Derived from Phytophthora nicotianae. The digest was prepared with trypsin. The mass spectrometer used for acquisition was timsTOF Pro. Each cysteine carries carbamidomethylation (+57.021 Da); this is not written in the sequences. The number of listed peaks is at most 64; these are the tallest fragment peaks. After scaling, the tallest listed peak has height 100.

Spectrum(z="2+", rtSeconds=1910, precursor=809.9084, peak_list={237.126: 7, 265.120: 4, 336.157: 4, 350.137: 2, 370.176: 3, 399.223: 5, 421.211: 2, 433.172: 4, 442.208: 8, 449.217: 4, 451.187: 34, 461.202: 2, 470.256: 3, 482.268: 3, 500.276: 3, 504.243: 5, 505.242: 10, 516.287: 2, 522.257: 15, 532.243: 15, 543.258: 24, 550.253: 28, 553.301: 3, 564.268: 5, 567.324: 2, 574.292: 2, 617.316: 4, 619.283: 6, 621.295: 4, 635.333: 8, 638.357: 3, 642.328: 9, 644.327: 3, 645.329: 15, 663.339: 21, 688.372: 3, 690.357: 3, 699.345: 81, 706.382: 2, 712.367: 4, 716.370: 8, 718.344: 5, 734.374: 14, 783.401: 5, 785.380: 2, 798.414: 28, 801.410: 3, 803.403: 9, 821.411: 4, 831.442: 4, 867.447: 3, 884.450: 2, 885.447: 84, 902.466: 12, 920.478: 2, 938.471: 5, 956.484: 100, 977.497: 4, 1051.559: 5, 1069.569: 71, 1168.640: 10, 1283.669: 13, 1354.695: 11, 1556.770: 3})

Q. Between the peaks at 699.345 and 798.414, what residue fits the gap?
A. Taking the difference yields 99.069, in agreement with valine (V), residue mass 99.068.

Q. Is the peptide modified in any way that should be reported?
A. No modifications to list.

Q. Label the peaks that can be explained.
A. y4 at 442.21 | y5 at 543.26 | y6 at 642.33 | y7 at 699.35 | y8 at 798.41 | y9 at 885.45 | y10 at 956.48 | y11 at 1069.57 | y12 at 1168.64 | y13 at 1283.67 | y14 at 1354.70 | b2 at 265.12 | b3 at 336.16 | b4 at 451.19 | b5 at 550.25 | b6 at 663.34 | b7 at 734.37 | b8 at 821.41 | b9 at 920.48 | b10 at 977.50 | y10-H2O at 938.47 | y11-H2O at 1051.56 | b4-H2O at 433.17 | b5-H2O at 532.24 | b6-H2O at 645.33 | b7-H2O at 716.37 | b8-H2O at 803.40 | b9-H2O at 902.47 | a2 at 237.13 | a5 at 522.26 | a7 at 706.38 | int YAD at 350.14 | int ADVL at 399.22

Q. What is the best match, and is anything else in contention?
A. TYADVLASVGVTQSAH
Estimated confidence: 99%
Lower-ranked matches: none